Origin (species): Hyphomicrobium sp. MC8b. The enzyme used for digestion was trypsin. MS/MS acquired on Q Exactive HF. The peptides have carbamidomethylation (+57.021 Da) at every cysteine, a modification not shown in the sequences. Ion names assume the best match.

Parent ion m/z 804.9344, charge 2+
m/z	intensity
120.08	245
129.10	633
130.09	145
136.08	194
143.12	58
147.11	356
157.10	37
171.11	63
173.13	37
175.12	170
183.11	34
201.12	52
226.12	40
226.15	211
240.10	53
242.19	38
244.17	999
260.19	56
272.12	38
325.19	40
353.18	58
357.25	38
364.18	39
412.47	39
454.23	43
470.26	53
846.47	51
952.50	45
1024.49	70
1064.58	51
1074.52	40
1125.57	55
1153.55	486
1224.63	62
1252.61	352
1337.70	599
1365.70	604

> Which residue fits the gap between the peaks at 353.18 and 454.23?
Between the peaks lies a gap of 101.05, matching threonine (T), for which the residue mass is 101.05.

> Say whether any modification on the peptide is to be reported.
Yes, it carries cyclisation to pyroglutamate on the N-terminus.

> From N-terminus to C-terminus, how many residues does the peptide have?
Residue count: 14.

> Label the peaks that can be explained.
147.11 is y(1) +K, 244.17 is y(2) +P, 357.25 is y(3) +L, 240.10 is b(2) +(pyro)-QQ, 353.18 is b(3) +L, 454.23 is b(4) +T, 1024.49 is b(9), 1153.55 is b(10) +E, 1252.61 is b(11) +V, 1365.70 is b(12) +L, 129.10 is y(1)-18, 130.09 is y(1)-17, 226.15 is y(2)-18, 325.19 is a(3), 1337.70 is a(12)

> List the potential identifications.
(pyro)-QQLTGELRDEVLPK, 0.99

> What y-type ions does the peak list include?
y1, y2 and y3.

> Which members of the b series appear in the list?
b2, b3, b4, b9, b10, b11 and b12.

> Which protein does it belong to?
ATP-dependent protease ATPase subunit HslU (hslU, A0A1I7NSZ4, Hyphomicrobium facile), residues 38 to 51.

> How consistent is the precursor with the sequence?
The theoretical value, m/z 804.9332, yields a relative error of +1.5 ppm.